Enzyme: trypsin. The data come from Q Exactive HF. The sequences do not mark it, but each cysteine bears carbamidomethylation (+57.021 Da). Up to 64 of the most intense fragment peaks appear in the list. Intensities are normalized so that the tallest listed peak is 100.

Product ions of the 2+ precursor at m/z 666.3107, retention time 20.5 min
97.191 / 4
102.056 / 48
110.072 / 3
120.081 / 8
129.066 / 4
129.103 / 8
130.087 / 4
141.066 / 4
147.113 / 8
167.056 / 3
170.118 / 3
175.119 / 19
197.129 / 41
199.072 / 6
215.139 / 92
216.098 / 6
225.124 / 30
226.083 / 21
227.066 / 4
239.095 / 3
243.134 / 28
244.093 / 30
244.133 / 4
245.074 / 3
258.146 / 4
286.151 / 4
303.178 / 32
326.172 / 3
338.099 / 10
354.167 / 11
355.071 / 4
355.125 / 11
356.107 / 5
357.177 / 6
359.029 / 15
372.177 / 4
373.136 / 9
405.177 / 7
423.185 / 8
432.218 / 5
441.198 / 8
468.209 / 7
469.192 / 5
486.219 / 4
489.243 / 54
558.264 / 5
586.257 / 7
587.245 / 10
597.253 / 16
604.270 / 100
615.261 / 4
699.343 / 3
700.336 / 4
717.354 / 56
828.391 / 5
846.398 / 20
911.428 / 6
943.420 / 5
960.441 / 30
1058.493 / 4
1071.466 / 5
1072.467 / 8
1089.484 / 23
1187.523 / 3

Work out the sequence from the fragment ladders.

The precursor has m/z 666.3107 and charge 2+, which gives a neutral mass of 1330.607 Da.

y series from the C-terminal end, starting value H2O + H+ (19.018):
y1 175.119: +156.101 = R
y2 303.178: +128.059 = Q
y3 432.218: +129.040 = E
y4 489.243: +57.025 = G
y5 604.270: +115.027 = D
y6 717.354: +113.084 = L/I
y7 846.398: +129.044 = E
y8 960.441: +114.043 = N
y9 1089.484: +129.043 = E
From: last y ion; to: whole peptide (MH+); difference: 242.13 = a mass that would fit E + L/I, or K + N

From the N-terminus, the b series, with one proton (1.007) as its origin:
b2 243.134: +242.127 = a mass that would fit E + L/I, or K + N
b3 372.177: +129.043 = E
b4 486.219: +114.042 = N
b5 615.261: +129.042 = E

Partial sequence: [gap 242.127]ENELDGEQR. Mass does not tell L from I, so L stands for either.

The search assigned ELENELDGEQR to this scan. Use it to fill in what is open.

242.127 Da is EL, whose residues add up to 242.127.
The whole peptide comes to 1330.600 Da, against 1330.607 measured.

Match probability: 0.99
Fragment assignments:
m/z 102.056: a1
m/z 175.119: y1
m/z 215.139: a2
m/z 216.098: internal-EN-CO
m/z 225.124: b2-H2O
m/z 226.083: internal-EN-H2O
m/z 243.134: b2
m/z 244.093: internal-EN
m/z 286.151: y2-NH3
m/z 303.178: y2
m/z 354.167: b3-H2O
m/z 355.125: internal-ENE-H2O
m/z 357.177: internal-LEN
m/z 372.177: b3
m/z 373.136: internal-ENE
m/z 432.218: y3
m/z 468.209: b4-H2O
m/z 469.192: b4-NH3
m/z 486.219: b4
m/z 489.243: y4
m/z 586.257: y5-H2O
m/z 587.245: y5-NH3
m/z 597.253: b5-H2O
m/z 604.270: y5
m/z 615.261: b5
m/z 699.343: y6-H2O
m/z 717.354: y6
m/z 828.391: y7-H2O
m/z 846.398: y7
m/z 943.420: y8-NH3
m/z 960.441: y8
m/z 1071.466: y9-H2O
m/z 1089.484: y9